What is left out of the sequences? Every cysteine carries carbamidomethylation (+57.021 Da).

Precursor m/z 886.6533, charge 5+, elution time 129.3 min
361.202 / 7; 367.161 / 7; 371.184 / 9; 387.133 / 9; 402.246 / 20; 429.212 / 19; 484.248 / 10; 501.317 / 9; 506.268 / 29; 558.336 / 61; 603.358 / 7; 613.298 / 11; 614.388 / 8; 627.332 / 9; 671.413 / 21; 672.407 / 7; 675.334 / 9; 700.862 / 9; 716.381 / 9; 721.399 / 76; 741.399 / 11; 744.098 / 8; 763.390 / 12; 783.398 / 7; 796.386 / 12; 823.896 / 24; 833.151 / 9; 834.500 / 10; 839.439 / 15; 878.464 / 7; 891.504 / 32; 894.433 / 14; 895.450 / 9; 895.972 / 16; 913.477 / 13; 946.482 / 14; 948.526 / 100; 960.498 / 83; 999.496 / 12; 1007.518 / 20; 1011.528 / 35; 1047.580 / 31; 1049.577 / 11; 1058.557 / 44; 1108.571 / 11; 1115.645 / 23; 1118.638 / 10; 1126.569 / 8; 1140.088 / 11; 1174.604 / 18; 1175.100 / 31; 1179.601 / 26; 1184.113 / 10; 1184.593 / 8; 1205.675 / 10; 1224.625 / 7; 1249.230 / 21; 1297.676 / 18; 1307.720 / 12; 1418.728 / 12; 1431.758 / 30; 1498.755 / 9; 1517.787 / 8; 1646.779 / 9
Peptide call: RVLYACMLTAKPCLLEPVYSVEIQ[Deamidated]CPESAVGGIYGVLNR picked at isotope +2, probability 0.65 or RVLYACMLTAKPCLLEPVYSVEIQCPESAVGGIYGVLNR picked at isotope +3, probability 0.25
The 1 Da shift has two readings: isotope or deamidation.
Taxon: Nematostella vectensis; Neutral mass: 4428.230 Da (M+2 peak)
Peak labels, taking the likeliest candidate:
361.202 / 7 <y6++>; 367.161 / 7 <unassigned>; 371.184 / 9 <unassigned>; 387.133 / 9 <internal Q[Deamidated]CP>; 402.246 / 20 <y3>; 429.212 / 19 <unassigned>; 484.248 / 10 <unassigned>; 501.317 / 9 <y4>; 506.268 / 29 <unassigned>; 558.336 / 61 <y5>; 603.358 / 7 <b5>; 613.298 / 11 <internal PCLLE>; 614.388 / 8 <unassigned>; 627.332 / 9 <unassigned>; 671.413 / 21 <unassigned>; 672.407 / 7 <unassigned>; 675.334 / 9 <internal PVYSVE>; 700.862 / 9 <unassigned>; 716.381 / 9 <y14++>; 721.399 / 76 <y6>; 741.399 / 11 <unassigned>; 744.098 / 8 <unassigned>; 763.390 / 12 <b6>; 783.398 / 7 <unassigned>; 796.386 / 12 <y15++>; 823.896 / 24 <unassigned>; 833.151 / 9 <unassigned>; 834.500 / 10 <unassigned>; 839.439 / 15 <b14++>; 878.464 / 7 <unassigned>; 891.504 / 32 <y8>; 894.433 / 14 <b7>; 895.450 / 9 <unassigned>; 895.972 / 16 <b15++>; 913.477 / 13 <unassigned>; 946.482 / 14 <unassigned>; 948.526 / 100 <y9>; 960.498 / 83 <b16++>; 999.496 / 12 <b25+++>; 1007.518 / 20 <b8>; 1011.528 / 35 <unassigned>; 1047.580 / 31 <y10>; 1049.577 / 11 <unassigned>; 1058.557 / 44 <b18++>; 1108.571 / 11 <b9>; 1115.645 / 23 <unassigned>; 1118.638 / 10 <y11>; 1126.569 / 8 <unassigned>; 1140.088 / 11 <b19++>; 1174.604 / 18 <b20-H2O++>; 1175.100 / 31 <b20-NH3++>; 1179.601 / 26 <b10>; 1184.113 / 10 <unassigned>; 1184.593 / 8 <unassigned>; 1205.675 / 10 <y12>; 1224.625 / 7 <b21-NH3++>; 1249.230 / 21 <unassigned>; 1297.676 / 18 <b22++>; 1307.720 / 12 <b11>; 1418.728 / 12 <b24++>; 1431.758 / 30 <y14>; 1498.755 / 9 <b25++>; 1517.787 / 8 <unassigned>; 1646.779 / 9 <b28-NH3++>

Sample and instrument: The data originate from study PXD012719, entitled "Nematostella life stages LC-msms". Sample source (organism): Nematostella vectensis. The peptides result from digestion with trypsin. Instrument: Q Exactive (fragmentation by HCD).